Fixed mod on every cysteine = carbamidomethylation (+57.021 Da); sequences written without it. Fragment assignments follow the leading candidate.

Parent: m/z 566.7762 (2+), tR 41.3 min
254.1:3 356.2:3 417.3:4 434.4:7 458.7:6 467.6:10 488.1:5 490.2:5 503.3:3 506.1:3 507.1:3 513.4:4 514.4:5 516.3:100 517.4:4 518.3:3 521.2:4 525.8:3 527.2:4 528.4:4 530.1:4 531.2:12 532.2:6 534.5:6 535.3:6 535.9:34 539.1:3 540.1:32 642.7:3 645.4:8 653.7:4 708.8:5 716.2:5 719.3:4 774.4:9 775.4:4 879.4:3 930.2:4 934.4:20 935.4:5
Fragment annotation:
254.1 → y2
417.3 → y3
516.3 → y4
645.4 → y5
774.4 → y6
934.4 → y7
467.6 → y7++
488.1 → b4
716.2 → b6
879.4 → b7
517.4 → y4 iso1
775.4 → y6 iso1
935.4 → y7 iso1
Candidate peptides:
1) TPCEEVYVK(+8) | 0.99
Chemical formula: C43[13C]6H77N9[15N]2O17S
Monoisotopic mass: 1131.5362 Da
Error: +1.5 ppm
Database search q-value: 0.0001
Protein: Filamin-C (FLNC, Q14315)
Location: 2677-2685
Order not fixed by the main ion series: T1-P2, V8-K9

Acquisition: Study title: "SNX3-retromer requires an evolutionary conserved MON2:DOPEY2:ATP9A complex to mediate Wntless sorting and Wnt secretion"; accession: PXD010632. The sample was prepared from Homo sapiens. Experimental condition: strain: RPE-1; material: cell lysate; extract: GFP nanotrap immunoprecipitation; silac channels: GFP (light), GFP-SNX3 (medium), GFP-SNX12 (heavy). The protease here was trypsin. Peptides were fragmented with CID and the spectra were recorded on LTQ Orbitrap Velos. Fragment masses are of low resolution, good to about 0.5 m/z.